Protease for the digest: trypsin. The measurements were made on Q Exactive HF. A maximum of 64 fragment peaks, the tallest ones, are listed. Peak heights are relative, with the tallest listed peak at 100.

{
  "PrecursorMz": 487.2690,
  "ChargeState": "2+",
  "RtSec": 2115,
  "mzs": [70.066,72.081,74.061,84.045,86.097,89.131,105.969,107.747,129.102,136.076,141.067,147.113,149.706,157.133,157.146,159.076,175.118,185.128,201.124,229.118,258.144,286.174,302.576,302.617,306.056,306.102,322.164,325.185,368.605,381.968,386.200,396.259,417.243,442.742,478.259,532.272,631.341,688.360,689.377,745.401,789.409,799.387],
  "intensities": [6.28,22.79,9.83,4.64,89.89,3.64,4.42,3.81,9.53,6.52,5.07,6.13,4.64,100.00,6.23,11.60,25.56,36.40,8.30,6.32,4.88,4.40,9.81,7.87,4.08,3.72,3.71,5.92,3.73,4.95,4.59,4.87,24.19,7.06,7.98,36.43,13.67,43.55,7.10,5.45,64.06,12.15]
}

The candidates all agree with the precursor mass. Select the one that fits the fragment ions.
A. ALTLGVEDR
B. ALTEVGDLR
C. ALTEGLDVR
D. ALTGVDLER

Candidate D.

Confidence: firm, 99%
Explained peaks: y1+ at 175.118; y3+ at 417.243; y4+ at 532.272; y5+ at 631.341; y6+ at 688.360; y7+ at 789.409; b2+ at 185.128; b3+ at 286.174; y7-H2O++ at 386.200; y8-H2O++ at 442.742; b4-H2O+ at 325.185; a2+ at 157.133; prec-H2O++ at 478.259; internal TG-H2O at 141.067; internal TG at 159.076; internal DL-CO at 201.124; internal DL at 229.118; internal TGV at 258.144; imm V at 72.081; imm T at 74.061; imm E-H2O at 84.045; imm L/I at 86.097